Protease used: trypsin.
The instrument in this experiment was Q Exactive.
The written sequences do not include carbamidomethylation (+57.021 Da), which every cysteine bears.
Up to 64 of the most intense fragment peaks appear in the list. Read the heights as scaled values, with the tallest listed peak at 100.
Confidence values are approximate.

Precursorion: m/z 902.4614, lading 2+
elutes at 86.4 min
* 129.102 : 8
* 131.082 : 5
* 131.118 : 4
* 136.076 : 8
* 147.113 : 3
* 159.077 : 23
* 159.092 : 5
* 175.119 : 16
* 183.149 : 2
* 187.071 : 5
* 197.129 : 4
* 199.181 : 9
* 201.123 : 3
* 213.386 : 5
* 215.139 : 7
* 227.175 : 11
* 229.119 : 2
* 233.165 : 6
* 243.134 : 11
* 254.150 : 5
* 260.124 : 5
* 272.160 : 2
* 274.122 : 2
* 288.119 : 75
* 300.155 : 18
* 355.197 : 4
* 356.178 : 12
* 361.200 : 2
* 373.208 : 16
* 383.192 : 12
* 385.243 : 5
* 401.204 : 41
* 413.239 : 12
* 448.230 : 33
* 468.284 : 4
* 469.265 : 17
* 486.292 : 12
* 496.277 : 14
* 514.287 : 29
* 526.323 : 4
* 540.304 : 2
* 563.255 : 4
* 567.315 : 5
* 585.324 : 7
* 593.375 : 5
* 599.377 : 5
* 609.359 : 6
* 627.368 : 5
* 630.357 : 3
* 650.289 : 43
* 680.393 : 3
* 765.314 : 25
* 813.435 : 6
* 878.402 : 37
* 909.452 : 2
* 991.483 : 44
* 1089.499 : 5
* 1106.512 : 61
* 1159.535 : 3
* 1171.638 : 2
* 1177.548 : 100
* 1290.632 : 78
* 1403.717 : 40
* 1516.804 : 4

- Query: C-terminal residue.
  Arginine, written R.

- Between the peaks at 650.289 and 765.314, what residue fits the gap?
  gap=115.025; residue=aspartate (D); residue mass=115.027

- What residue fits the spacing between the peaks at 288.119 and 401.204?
  The spacing of 113.085 matches leucine or isoleucine (L/I), whose residue mass is 113.084.

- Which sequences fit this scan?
  TGEILLADIIDSDSWR
How sure: 99%

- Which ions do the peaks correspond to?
  y10 at 1177.55 | y11 at 1290.63 | b3 at 288.12 | y9 at 1106.51 | y8 at 991.48 | y5 at 650.29 | b4 at 401.20 | y12 at 1403.72 | y7 at 878.40 | y3 at 448.23 | b5 at 514.29 | y6 at 765.31 | b2 at 159.08 | int. GEI at 300.16 | y1 at 175.12 | a4 at 373.21 | b5-H2O at 496.28 | b4-H2O at 383.19 | a5 at 486.29 | int. GEIL at 413.24 | int. IL at 227.18 | int. EI at 243.13 | int. IL-CO at 199.18 | int. EI-CO at 215.14 | b6-H2O at 609.36 | b8 at 813.44 | int. GE at 187.07 | b6 at 627.37 | a6 at 599.38 | a3 at 260.12 | a2 at 131.08 | W immonium at 159.09 | y13 at 1516.80 | y4 at 563.26 | int. DI-CO at 201.12 | b7-H2O at 680.39 | y10-H2O at 1159.54 | int. DI at 229.12 | y2 at 361.20

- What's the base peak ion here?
  It is y10 at m/z 1177.548: the last 10 residues (ADIIDSDSWR), charge 1+.

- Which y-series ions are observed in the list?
  y1, y2, y3, y4, y5, y6, y7, y8, y9, y10, y11, y12 and y13.